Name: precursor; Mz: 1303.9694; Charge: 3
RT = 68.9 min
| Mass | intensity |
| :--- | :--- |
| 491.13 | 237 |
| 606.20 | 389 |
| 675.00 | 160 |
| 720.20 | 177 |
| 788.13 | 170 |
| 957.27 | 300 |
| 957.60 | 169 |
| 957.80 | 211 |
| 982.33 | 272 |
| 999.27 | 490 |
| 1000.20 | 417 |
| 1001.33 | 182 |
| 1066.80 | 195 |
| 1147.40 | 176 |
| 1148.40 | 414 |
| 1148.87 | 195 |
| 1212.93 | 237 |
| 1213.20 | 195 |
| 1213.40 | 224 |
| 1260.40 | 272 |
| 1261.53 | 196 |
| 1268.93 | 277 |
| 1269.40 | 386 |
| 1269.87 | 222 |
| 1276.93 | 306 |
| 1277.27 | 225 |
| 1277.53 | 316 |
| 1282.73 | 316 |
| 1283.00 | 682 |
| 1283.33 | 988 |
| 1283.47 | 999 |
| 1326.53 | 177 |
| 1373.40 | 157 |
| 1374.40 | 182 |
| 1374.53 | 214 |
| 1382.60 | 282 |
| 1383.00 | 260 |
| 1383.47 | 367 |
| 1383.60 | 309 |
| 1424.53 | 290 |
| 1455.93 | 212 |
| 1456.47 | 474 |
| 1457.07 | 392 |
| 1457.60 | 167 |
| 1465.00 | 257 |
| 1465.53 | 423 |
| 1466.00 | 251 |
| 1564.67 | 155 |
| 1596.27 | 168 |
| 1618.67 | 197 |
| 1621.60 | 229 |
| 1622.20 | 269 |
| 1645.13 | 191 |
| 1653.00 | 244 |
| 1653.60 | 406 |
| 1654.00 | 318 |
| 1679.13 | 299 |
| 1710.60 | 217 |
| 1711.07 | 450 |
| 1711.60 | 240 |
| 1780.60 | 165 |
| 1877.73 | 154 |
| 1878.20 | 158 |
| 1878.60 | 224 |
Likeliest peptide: [TMTpro]-ADN[Deamidated]NFN[Deamidated]K[TMTpro]EQQNAFYEILNM[Oxidation]PNLNEEQR [very low, 35%]; [TMTpro]-ADN[Deamidated]NFNK[TMTpro]EQQN[Deamidated]AFYEILNM[Oxidation]PNLNEEQR [very low, 25%]; [TMTpro]-ADN[Deamidated]NFNK[TMTpro]EQ[Deamidated]QNAFYEILNM[Oxidation]PNLNEEQR [very low, 10%]; [TMTpro]-ADN[Deamidated]NFNK[TMTpro]EQQ[Deamidated]NAFYEILNM[Oxidation]PNLNEEQR [very low, 10%]
Same sequence; the site is what is uncertain.
Peak assignments for the leading candidate: 491.13: b2 | 606.20: b3 | 675.00: y5 | 720.20: b4 | 788.13: y6 | 957.27: b11++ | 982.33: b6 | 999.27: y8 | 1066.80: b13++ | 1148.40: b14++ | 1212.93: b15++ | 1260.40: y10 | 1261.53: y10 iso1 | 1269.40: b16++ | 1373.40: y11 | 1382.60: b18++ | 1456.47: b19++ | 1465.00: y21++ | 1596.27: y23++ | 1618.67: b22++ | 1653.00: y24++ | 1710.60: y25++

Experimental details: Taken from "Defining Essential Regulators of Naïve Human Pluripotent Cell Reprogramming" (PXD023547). The biological material was derived from Homo sapiens. Dual cross-linking (DSG, formaldehyde), feeder depletion, nuclear chromatin sonication, anti-PCGF3+5 immunoprecipitation, on-bead trypsin digestion, TMT 16-plex labelling (qPLEX-RIME), Orbitrap Fusion Lumos LC-MS/MS; processed in Proteome Discoverer. Recorded for this sample: material: pluripotent stem cell chromatin; extract: anti-PCGF3+5 chromatin immunoprecipitation (RIME). The proteins had been digested by trypsin. Fragmentation: CID; instrument: Orbitrap Fusion Lumos. Expect fragment mass errors of up to 0.5 m/z.